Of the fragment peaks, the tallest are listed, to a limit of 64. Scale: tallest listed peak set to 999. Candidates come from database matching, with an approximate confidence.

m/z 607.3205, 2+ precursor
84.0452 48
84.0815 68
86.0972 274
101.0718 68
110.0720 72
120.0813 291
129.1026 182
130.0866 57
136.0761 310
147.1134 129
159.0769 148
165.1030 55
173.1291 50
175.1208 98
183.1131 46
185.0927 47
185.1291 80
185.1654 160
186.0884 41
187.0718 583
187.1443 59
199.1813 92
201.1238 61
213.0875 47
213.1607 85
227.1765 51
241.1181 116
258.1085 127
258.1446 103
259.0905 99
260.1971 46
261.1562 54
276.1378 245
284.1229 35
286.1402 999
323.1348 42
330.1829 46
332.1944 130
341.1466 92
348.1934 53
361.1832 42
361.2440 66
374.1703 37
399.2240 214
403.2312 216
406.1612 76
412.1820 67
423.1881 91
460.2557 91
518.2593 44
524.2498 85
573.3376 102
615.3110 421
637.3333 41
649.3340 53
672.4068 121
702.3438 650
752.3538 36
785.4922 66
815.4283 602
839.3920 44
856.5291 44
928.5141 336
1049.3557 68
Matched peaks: 147.1134 y1 +K, 332.1944 y4 +GGA, 403.2312 y5 +A, 518.2593 y6 +D, 615.3110 y7 +P, 702.3438 y8 +S, 815.4283 y9 +I, 928.5141 y10 +I, 187.0718 b2 +DA, 286.1402 b3 +V, 399.2240 b4 +I, 129.1026 y1-H2O, 130.0866 y1-NH3, 201.1238 y2-NH3, 159.0769 a2, 258.1446 a3, 185.0927 SP internal, 185.1654 VI-CO internal, 186.0884 AGG internal, 199.1813 II-CO internal, 213.0875 PD internal, 213.1607 VI internal, 227.1765 II internal, 284.1229 PDA internal, 341.1466 PDAG internal, 84.0815 K-NH3 immonium, 86.0972 L/I immonium
Assignment: DAVIISPDAGGAK (prob. 99%)
Modified residues: none
Formula: C52H88N14O19
Calculated mass: 1212.6350 Da
Matched intensity: 65%
Bond coverage: 9 of 12
Neutral mass: 1212.626 Da
Order taken from the database: D1-A2, G10-A12

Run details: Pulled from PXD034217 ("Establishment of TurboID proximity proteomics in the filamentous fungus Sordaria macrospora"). organism=Sordaria macrospora. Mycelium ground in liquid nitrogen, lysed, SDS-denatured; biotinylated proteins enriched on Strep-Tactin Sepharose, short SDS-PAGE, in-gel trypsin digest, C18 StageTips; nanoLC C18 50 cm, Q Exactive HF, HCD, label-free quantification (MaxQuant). Recorded for this sample: material: mycelium; medium: Sordaria Westergaard's medium with 50 nM biotin and 40 mg/L arginine; time: 4 days growth; treatment: biotin boost 10 µM, 30 min; extract: biotin affinity purification (Strep-Tactin). Cleavage enzyme: trypsin. Instrument of acquisition: Q Exactive HF. Peaks come from MaxQuant's processed lists, in which most multiply charged fragments are given as 1+.